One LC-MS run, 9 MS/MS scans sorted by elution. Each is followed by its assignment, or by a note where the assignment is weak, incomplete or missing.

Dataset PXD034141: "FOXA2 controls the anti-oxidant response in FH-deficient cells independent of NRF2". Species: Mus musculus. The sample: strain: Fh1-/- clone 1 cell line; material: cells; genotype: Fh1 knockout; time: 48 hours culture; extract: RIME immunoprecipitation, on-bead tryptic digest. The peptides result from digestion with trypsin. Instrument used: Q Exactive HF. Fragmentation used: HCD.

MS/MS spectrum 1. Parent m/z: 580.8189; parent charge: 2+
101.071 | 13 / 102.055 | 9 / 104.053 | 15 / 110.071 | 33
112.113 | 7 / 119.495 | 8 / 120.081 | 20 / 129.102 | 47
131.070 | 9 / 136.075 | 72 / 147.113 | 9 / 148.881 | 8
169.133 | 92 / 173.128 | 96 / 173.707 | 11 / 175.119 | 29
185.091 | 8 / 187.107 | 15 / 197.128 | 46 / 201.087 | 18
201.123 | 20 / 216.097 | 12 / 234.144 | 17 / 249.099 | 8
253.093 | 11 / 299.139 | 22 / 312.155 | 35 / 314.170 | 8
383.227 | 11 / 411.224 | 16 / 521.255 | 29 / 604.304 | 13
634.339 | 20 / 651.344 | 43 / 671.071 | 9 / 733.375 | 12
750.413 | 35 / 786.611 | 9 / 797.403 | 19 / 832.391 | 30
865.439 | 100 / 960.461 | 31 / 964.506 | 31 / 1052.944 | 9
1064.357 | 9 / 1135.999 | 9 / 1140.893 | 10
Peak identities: 865.439 = y6 | 169.133 = a2 | 136.075 = imm Y | 197.128 = b2 | 651.344 = y4 | 750.413 = y5 | 312.155 = int. PVD | 964.506 = y7 | 175.119 = y1 | 411.224 = b4 | 383.227 = a4 | 314.170 = int. VDV
Best match: VPVDVAYK[Glutaryl]R
Match confidence: 90%
Mods: glutarylation on K8
Share of listed intensity explained: 45%

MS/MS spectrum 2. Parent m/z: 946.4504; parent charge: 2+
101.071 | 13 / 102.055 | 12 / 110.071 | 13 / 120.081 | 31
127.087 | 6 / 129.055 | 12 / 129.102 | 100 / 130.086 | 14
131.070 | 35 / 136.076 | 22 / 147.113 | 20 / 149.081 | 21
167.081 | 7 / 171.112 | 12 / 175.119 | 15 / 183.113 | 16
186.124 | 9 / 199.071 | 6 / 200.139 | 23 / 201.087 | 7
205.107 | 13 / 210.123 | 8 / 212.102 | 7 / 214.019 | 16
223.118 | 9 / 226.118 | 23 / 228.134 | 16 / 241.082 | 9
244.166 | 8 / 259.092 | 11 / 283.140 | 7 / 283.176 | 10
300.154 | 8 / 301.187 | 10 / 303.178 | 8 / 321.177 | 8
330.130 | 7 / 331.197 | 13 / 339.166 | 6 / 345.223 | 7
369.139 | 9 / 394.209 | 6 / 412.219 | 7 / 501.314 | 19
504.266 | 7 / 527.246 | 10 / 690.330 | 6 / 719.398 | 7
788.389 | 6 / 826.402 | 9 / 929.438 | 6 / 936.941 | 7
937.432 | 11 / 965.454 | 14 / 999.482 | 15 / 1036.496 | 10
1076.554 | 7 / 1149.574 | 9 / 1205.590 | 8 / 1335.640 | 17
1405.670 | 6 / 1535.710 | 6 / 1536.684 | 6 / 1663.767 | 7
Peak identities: 129.102 = y1-H2O | 200.139 = a2 | 147.113 = y1 | 228.134 = b2 | 130.086 = y1-NH3 | 101.071 = a1 | 102.055 = imm E | 937.432 = p-NH3++ | 321.177 = y3 | 1205.590 = y10 | 210.123 = b2-H2O | 719.398 = y6 | 1663.767 = y14 | 1076.554 = y9 | 936.941 = p-H2O++ | 339.166 = b3-H2O | 1405.670 = y12
Best match: QVEEAEEEIDRLESSK at M+1
Match confidence: 90%
Mods: none
Share of listed intensity explained: 34%

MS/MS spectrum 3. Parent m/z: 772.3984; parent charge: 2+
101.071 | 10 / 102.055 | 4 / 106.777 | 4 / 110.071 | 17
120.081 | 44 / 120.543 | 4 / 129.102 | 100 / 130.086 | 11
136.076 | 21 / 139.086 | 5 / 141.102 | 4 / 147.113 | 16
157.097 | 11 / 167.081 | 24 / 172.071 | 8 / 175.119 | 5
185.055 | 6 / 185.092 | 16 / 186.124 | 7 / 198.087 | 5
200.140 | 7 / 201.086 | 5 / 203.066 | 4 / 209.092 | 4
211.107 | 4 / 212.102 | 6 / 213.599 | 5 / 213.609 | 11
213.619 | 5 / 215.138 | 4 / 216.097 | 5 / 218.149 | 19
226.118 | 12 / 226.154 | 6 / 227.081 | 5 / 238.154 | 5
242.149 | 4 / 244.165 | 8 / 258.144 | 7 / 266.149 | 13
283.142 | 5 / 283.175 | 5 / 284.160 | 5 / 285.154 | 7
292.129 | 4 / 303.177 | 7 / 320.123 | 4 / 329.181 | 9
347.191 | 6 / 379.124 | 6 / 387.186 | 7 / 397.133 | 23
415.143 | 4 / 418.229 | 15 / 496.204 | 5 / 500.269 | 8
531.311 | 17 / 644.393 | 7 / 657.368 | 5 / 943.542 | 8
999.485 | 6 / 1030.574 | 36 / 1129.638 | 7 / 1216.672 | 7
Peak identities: 129.102 = y1-H2O | 1030.574 = y9 | 397.133 = b4-H2O | 218.149 = y2 | 531.311 = y5 | 147.113 = y1 | 418.229 = y4 | 266.149 = int. PSV-H2O | 130.086 = y1-NH3 | 329.181 = y3-H2O | 500.269 = int. SK[Acetyl]EI | 943.542 = y8 | 387.186 = int. SK[Acetyl]E | 1129.638 = y10 | 1216.672 = y11 | 200.140 = y2-H2O | 644.393 = y6 | 347.191 = y3 | 284.160 = int. PSV | 496.204 = b5-H2O | 657.368 = y12++ | 415.143 = b4 | 203.066 = a2 | 102.055 = imm E
Best match: DDPSVSK[Acetyl]EILAEAK
Match confidence: 90%
Mods: acetylation on K7
Share of listed intensity explained: 51%

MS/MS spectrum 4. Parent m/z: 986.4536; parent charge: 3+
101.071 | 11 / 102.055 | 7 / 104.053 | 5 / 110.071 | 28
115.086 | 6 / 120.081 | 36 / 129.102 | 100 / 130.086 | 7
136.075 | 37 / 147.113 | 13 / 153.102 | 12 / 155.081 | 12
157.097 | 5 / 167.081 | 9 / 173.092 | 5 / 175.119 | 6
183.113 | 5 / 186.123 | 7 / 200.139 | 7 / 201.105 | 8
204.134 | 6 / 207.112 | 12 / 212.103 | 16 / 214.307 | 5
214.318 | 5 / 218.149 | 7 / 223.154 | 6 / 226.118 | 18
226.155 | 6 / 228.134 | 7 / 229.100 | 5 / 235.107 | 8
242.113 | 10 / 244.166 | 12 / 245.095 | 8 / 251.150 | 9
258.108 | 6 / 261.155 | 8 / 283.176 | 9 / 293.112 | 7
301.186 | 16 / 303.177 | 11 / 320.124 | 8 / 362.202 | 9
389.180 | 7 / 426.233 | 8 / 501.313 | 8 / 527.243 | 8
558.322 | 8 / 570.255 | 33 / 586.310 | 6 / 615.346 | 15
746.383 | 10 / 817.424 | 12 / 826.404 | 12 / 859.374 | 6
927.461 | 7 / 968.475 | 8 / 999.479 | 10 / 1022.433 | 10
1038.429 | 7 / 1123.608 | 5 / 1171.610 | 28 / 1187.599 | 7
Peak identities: 129.102 = y1-H2O | 136.075 = imm Y | 1171.610 = y12 | 110.071 = imm H | 212.103 = int. PGG | 615.346 = y6 | 147.113 = y1 | 207.112 = a2 | 817.424 = y8 | 101.071 = imm Q | 746.383 = y7 | 1022.433 = b8 | 242.113 = int. GSP | 362.202 = y3 | 261.155 = y2 | 235.107 = b2 | 558.322 = y5 | 426.233 = int. PGSLA | 130.086 = y1-NH3 | 102.055 = imm E | 586.310 = y12++ | 859.374 = b7 | 104.053 = imm M | 173.092 = y3-NH3++
Best match: AYEQVMHYPGGYGSPM[Oxidation]PGSLAMGPVTNK at M+2
Match confidence: 85%
Mods: oxidation on M16
Share of listed intensity explained: 50%

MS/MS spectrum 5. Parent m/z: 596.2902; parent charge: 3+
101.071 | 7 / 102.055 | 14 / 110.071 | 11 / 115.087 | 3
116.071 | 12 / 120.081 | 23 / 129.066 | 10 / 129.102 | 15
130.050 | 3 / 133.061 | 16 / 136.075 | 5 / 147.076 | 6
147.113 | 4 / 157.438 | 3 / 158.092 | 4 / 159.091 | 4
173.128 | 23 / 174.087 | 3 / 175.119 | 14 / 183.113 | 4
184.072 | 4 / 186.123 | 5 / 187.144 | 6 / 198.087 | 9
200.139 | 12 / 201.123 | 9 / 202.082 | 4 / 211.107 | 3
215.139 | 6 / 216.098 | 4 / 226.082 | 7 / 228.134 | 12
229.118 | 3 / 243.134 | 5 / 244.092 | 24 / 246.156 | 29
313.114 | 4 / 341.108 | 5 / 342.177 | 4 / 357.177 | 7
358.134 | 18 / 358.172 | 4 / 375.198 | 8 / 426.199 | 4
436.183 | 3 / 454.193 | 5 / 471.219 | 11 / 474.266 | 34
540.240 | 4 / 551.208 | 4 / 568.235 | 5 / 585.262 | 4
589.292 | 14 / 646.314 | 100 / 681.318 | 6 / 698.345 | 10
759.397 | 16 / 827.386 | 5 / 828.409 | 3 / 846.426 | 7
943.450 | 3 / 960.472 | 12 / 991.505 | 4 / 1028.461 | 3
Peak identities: 646.314 = y6 | 474.266 = y4 | 246.156 = y2 | 244.092 = b2 | 173.128 = int. SL-CO | 358.134 = b3 | 759.397 = y7 | 102.055 = imm E | 589.292 = y5 | 175.119 = y1 | 228.134 = int. NI | 200.139 = int. NI-CO | 960.472 = y9 | 471.219 = b4 | 698.345 = b6 | 201.123 = int. SL | 375.198 = y3 | 226.082 = b2-H2O | 846.426 = y8 | 101.071 = imm Q | 357.177 = int. NLE | 215.139 = int. LE-CO | 681.318 = b6-NH3 | 827.386 = b7 | 454.193 = b4-NH3 | 568.235 = b5-NH3 | 243.134 = int. LE | 341.108 = b3-NH3 | 585.262 = b5 | 158.092 = y1-NH3 | 184.072 = int. NS-H2O | 342.177 = int. NIN | 183.113 = int. SL-H2O | 216.098 = a2 | 358.172 = y3-NH3 | 202.082 = int. NS | 229.118 = int. VE | 1028.461 = b9 | 943.450 = y9-NH3 | 174.087 = int. NS-CO | 211.107 = int. VE-H2O
Best match: N[Deamidated]QNINLENSLGDVEAR
Match confidence: 70%
Close rivals: NQ[Deamidated]NINLENSLGDVEAR, 20%; NQN[Deamidated]INLENSLGDVEAR, 5%
The fragments leave the site open.

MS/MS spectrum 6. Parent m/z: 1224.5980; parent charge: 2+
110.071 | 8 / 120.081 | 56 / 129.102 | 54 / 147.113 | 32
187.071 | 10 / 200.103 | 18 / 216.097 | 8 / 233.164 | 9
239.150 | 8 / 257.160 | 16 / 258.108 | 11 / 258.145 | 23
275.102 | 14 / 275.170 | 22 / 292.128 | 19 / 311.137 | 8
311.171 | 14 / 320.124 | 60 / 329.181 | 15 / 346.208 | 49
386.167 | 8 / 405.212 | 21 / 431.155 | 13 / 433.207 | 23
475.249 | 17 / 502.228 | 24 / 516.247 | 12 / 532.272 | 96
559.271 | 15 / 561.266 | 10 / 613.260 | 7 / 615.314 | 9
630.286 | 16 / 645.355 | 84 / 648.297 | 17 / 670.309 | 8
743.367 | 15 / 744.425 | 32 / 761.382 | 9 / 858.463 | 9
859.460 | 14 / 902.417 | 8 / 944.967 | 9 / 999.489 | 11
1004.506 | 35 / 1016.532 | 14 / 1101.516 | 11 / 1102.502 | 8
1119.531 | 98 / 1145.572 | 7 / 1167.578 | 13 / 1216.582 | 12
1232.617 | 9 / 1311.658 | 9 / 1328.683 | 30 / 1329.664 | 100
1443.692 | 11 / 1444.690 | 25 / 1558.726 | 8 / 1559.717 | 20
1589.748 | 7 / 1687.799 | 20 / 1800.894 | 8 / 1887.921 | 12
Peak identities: 1329.664 = b13-H2O | 532.272 = b5 | 645.355 = b6 | 120.081 = imm F | 129.102 = a2 | 1004.506 = y8 | 744.425 = b7 | 147.113 = y1 | 1444.690 = b14 | 433.207 = b4 | 405.212 = a4 | 475.249 = int. VFEV | 859.460 = b8 | 1887.921 = b18 | 1443.692 = y13-H2O | 999.489 = y18-H2O++ | 258.108 = int. QE | 902.417 = y16++ | 216.097 = int. QS | 1145.572 = b11 | 1589.748 = y14
Best match: GVFEVIVDQSACVPQESVEERK
Match confidence: 55%

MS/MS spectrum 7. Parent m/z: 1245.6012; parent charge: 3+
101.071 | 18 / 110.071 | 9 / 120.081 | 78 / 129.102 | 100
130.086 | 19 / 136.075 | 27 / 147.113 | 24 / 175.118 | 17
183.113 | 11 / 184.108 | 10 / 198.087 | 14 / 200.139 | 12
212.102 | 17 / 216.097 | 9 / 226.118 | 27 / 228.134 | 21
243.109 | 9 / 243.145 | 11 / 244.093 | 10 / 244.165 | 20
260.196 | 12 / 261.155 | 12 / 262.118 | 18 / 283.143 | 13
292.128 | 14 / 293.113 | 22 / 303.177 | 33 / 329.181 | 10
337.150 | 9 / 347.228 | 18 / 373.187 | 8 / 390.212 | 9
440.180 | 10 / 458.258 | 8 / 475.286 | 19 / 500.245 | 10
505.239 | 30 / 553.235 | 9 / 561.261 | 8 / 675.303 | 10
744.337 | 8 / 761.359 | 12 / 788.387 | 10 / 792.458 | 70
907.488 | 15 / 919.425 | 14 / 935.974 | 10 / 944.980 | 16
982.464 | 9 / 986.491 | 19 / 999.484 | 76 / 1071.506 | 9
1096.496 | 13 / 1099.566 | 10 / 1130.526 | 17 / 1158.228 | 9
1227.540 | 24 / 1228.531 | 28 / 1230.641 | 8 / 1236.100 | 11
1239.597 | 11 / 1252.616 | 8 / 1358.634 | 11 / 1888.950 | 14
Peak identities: 129.102 = y1-H2O | 120.081 = imm F | 792.458 = y7 | 505.239 = b4 | 136.075 = imm Y | 147.113 = y1 | 130.086 = y1-NH3 | 475.286 = y4 | 101.071 = imm Q | 262.118 = b2 | 347.228 = y3 | 907.488 = y8 | 919.425 = b8 | 260.196 = y2 | 761.359 = b6 | 935.974 = y16-NH3++ | 500.245 = int. KDQQ | 329.181 = int. IQS | 440.180 = int. FYE | 390.212 = b3 | 1252.616 = y21++ | 373.187 = b3-NH3 | 458.258 = y4-NH3
Best match: FNKDQQSAFYEILNM[Oxidation]PNLNEEQRN[Deamidated]GFIQSLK at M+2
Match confidence: 85%
Mods: oxidation on M15 and deamidation on N24
Share of listed intensity explained: 46%

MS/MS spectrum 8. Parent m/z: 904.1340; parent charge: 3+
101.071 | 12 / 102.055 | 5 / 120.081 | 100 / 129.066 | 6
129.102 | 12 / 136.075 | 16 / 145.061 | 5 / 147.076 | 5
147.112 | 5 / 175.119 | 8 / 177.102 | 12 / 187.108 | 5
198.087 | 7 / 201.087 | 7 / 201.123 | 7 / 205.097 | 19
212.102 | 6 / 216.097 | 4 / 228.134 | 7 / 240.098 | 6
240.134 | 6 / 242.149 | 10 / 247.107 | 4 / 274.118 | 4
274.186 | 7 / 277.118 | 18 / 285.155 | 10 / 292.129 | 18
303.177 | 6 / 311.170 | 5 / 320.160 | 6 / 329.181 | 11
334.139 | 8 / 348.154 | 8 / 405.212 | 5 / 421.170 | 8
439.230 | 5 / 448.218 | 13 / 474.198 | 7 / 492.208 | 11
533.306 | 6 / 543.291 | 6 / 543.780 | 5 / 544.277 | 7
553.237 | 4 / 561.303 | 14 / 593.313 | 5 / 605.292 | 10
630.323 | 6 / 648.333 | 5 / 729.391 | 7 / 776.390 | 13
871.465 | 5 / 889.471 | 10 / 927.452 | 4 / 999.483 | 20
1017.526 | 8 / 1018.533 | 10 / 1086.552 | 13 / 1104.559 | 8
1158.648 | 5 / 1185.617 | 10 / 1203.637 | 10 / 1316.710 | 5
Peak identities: 120.081 = imm F | 205.097 = int. GF | 277.118 = int. FE | 292.129 = int. SGF | 136.075 = imm Y | 561.303 = b5 | 448.218 = b4 | 776.390 = b7 | 1086.552 = b10-H2O | 101.071 = imm Q | 177.102 = int. GF-CO | 329.181 = int. QLS | 889.471 = b8 | 1203.637 = b11 | 1185.617 = b11-H2O | 242.149 = int. QL | 1018.533 = b9 13C | 285.155 = int. GVQ | 421.170 = int. SGFE | 1104.559 = b10 | 334.139 = int. GFE | 348.154 = int. FEA | 1017.526 = b9 | 201.123 = int. LS | 201.087 = int. EA | 198.087 = int. SQ-H2O | 544.277 = b5-NH3 | 228.134 = int. VQ | 533.306 = a5 | 543.291 = b5-H2O | 320.160 = b3 | 630.323 = b6-H2O | 405.212 = int. ISGF | 145.061 = int. SG | 648.333 = b6 | 1316.710 = b12 | 311.170 = int. QLS-H2O | 102.055 = imm E | 871.465 = b8-H2O | 187.108 = int. SV | 274.118 = int. SGF-H2O | 216.097 = int. SQ
Best match: YGVQLSQIQSVISGFEAQLSDVRAD
Match confidence: 90%
Mods: none
Share of listed intensity explained: 75%
Cleavage: one end was not made by the enzyme

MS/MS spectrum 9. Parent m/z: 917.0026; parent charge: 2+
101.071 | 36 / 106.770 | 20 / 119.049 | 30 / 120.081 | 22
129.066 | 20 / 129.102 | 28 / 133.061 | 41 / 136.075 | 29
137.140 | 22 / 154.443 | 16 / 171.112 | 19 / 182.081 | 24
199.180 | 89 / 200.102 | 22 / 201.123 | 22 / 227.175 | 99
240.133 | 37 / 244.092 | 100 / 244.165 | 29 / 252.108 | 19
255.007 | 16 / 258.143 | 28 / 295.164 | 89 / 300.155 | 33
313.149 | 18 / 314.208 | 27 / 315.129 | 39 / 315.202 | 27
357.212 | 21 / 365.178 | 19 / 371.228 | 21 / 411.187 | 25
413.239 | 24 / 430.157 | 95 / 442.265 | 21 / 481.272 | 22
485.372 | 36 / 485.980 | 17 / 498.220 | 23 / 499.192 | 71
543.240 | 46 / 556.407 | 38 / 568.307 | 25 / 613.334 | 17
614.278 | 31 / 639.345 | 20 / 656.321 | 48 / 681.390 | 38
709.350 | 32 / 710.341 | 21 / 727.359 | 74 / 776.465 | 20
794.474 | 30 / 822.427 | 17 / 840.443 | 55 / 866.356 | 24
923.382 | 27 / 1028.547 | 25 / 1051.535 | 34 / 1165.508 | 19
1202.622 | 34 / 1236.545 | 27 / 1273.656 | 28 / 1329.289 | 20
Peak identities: 244.092 = b2 | 430.157 = b4 | 295.164 = y2 | 727.359 = b7 | 840.443 = b8 | 656.321 = b6 | 543.240 = b5 | 315.129 = b3 | 240.133 = int. GSI-H2O | 101.071 = imm Q | 1051.535 = b11-H2O | 300.155 = int. ADL | 709.350 = b7-H2O | 136.075 = imm Y | 258.143 = int. GSI | 314.208 = int. SIL | 413.239 = int. ADLL | 182.081 = y1 | 357.212 = int. VGSI | 371.228 = int. GSIL | 822.427 = b8-H2O
Best match: DQADLLALGTAVGSILLY
Match confidence: 99%
Mods: none
Share of listed intensity explained: 42%
Cleavage: one end was not made by the enzyme